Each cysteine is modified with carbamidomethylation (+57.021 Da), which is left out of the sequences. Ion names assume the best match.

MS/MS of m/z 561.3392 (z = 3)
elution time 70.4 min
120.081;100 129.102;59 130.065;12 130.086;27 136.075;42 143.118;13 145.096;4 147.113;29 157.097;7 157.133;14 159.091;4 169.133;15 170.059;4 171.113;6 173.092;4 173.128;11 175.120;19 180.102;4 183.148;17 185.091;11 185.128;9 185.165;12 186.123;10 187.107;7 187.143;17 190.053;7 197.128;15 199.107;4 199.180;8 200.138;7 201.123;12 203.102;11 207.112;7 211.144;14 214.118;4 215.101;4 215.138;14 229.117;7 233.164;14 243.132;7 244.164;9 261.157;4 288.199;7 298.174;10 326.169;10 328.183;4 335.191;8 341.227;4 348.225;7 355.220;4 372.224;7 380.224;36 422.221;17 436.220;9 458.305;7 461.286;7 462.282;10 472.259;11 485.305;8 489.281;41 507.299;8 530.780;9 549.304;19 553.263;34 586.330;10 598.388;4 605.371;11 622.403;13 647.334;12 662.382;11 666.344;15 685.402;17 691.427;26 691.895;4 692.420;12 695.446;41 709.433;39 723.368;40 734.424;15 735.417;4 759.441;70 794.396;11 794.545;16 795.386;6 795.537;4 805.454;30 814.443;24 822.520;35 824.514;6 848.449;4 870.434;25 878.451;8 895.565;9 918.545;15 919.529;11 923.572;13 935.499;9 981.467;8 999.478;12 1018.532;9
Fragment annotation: 147.113 is y1 +K | 145.096 is y3(2+) +AA | 436.220 is y4 +M(+15.99) | 549.304 is y5 +I | 662.382 is y6 +L | 759.441 is y7 +P | 380.224 is y7(2+) | 185.128 is b2 +LA | 341.227 is b3 +R | 622.403 is b6 +PLA | 709.433 is b7 +S | 355.220 is b7(2+) | 822.520 is b8 +L | 923.572 is b9 +T | 462.282 is b9(2+) | 129.102 is y1-H2O | 130.086 is y1-NH3 | 200.138 is y2-H2O | 201.123 is y2-NH3 | 372.224 is y4-CH4SO | 485.305 is y5-CH4SO | 598.388 is y6-CH4SO | 695.446 is y7-CH4SO | 348.225 is y7-CH4SO(2+) | 605.371 is b6-NH3 | 691.427 is b7-H2O | 157.133 is a2 | 895.565 is a9
What it could be:
#1 LARPLASLTPLIM(+15.99)AAK [0.99]
PTMs: oxidation on M13
Formula: C76H136N20O20S
Precursor error: -0.2 ppm
Share of listed intensity explained: 36%
Bonds covered: 11 of 15
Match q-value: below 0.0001
Precursor neutral mass: 1680.996 Da
Likely also present: KFNVPVEFGLMSSTK, 3+, precursor 561.96. Ions: 335.191 is y3 | 422.221 is y4 | 489.281 is b4 | 553.263 is y5 | 586.330 is b5 | 666.344 is y6 | 685.402 is b6 | 723.368 is y7 | 814.443 is b7 | 870.434 is y8 | 999.478 is y9 | 1018.532 is b9

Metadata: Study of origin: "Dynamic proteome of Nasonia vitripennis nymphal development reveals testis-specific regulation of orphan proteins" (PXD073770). The sample was obtained from Nasonia vitripennis. For digestion, trypsin was used. Which instrument? Q Exactive HF.